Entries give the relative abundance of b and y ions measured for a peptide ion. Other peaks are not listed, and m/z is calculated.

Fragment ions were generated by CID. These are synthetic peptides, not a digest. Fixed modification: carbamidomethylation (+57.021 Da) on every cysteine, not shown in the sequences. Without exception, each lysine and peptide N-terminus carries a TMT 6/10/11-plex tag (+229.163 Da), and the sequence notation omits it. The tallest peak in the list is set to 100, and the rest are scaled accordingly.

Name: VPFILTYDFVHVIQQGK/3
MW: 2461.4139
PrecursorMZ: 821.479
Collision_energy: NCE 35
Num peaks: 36
329.239 18 b1
376.276 7 y1
426.291 1 b2
433.297 27 y2
519.817 17 y7^2
561.356 29 y3
569.351 3 y8^2
573.360 5 b3
642.885 14 y9^2
686.444 16 b4
689.414 48 y4
700.398 4 y10^2
781.434 78 b11^2
781.930 57 y11^2
799.528 18 b5
802.498 100 y5
830.969 34 b12^2
832.454 3 y12^2
887.511 50 b13^2
888.996 8 y13^2
900.576 9 b6
901.567 39 y6
951.540 15 b14^2
1015.569 29 b15^2
1038.626 31 y7
1044.080 5 b16^2
1063.639 3 b7
1067.599 85 y16^2
1137.694 4 y8
1178.666 23 b8
1284.763 2 y9
1325.734 11 b9
1399.790 2 y10
1424.803 42 b10
1561.862 1 b11
1562.853 2 y11

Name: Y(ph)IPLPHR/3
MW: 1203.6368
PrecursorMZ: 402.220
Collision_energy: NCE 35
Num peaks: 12
175.119 12 y1
205.119 31 y3^2
261.661 1 y4^2
310.187 3 y5^2
312.178 8 y2
409.231 100 y3
473.200 1 b1
515.770 3 b6^2
522.315 2 y4
586.284 77 b2
683.337 13 b3
796.421 15 b4

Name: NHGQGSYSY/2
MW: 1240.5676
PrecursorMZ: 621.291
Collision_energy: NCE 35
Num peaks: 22
182.081 2 y1
269.113 12 y2
333.680 13 b4^2
344.213 6 b1
362.190 17 b5^2
405.706 36 b6^2
432.177 7 y3
449.688 2 y8^2
481.272 28 b2
487.238 45 b7^2
519.209 2 y4
530.754 100 b8^2
538.294 15 b3
576.230 12 y5
666.352 28 b4
704.289 4 y6
723.374 12 b5
761.310 11 y7
810.406 17 b6
898.369 4 y8
973.469 11 b7
1060.501 2 b8